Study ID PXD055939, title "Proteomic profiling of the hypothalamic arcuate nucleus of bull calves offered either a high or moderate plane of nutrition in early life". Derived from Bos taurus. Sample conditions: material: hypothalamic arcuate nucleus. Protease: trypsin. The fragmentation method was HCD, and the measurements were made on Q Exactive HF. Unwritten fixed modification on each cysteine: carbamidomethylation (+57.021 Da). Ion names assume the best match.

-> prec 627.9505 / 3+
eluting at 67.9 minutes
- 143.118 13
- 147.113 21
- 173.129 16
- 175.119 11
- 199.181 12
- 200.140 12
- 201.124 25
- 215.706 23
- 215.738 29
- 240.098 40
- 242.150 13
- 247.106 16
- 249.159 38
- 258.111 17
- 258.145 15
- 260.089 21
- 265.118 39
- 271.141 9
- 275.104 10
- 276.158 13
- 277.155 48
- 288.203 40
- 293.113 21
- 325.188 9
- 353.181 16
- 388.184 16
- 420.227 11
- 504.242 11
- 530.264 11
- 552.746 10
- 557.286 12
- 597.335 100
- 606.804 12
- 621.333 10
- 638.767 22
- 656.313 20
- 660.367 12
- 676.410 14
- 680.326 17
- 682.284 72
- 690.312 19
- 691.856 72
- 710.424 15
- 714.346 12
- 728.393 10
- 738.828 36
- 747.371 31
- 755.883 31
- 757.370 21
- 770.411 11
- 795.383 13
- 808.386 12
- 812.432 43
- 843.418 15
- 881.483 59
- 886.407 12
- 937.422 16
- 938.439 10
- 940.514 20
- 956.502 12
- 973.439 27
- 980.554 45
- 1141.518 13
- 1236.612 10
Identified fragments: 147.113 [y1] | 258.145 [int. LSG] | 260.089 [int. SGD] | 265.118 [a2] | 275.104 [b2-H2O] | 293.113 [b2] | 388.184 [b3-H2O] | 420.227 [y3] | 552.746 [y9²⁺] | 557.286 [y4] | 638.767 [y11²⁺] | 682.284 [y12²⁺] | 738.828 [y13²⁺] | 757.370 [y6] | 886.407 [y7] | 973.439 [y8]
Ranking:
1. EYLLSGDMSEAEHCLK, confident, 99%
Modifications: only the fixed ones
Theoretical neutral mass: 1880.8285 Da
Precursor mass error: +0.6 ppm
Intensity explained: 25%
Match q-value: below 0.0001
Protein: Programmed cell death protein 4 (PDCD4, A4IFD1)
Position in protein: 337-352
Measured neutral mass: 1880.830 Da
Order taken from the database: E1-Y2, G6-D7, A11-E12, C14-L15
Looks chimeric with: IYVGNLPPDIR (2+, m/z 628.85): 175.119 [y1] | 277.155 [b2] | 288.203 [y2] | 597.335 [y5] | 660.367 [b6] | 710.424 [y6] | 881.483 [y8] | 980.554 [y9]